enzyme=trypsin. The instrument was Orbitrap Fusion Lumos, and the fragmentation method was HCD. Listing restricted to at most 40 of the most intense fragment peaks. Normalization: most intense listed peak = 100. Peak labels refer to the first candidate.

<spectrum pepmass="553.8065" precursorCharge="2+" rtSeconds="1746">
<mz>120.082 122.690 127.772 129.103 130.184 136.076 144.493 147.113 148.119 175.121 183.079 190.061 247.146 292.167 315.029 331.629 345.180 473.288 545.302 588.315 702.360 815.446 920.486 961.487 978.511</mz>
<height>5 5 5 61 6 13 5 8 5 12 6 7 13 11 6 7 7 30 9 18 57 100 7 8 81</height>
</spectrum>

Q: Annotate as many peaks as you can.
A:
y(1) +R: 175.121
y(4) +LAN: 473.288
y(5) +D: 588.315
y(6) +N: 702.360
y(7) +I: 815.446
y(8) +Y: 978.511
b(2) +KY: 292.167
y(8)-17: 961.487
immonium Y: 136.076

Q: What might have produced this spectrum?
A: KYINDLANR
ID confidence: 99%

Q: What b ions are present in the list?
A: b2.

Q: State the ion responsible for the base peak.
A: m/z 815.446 is identified as y(7), representing the last 7 residues (INDLANR), charge 1+.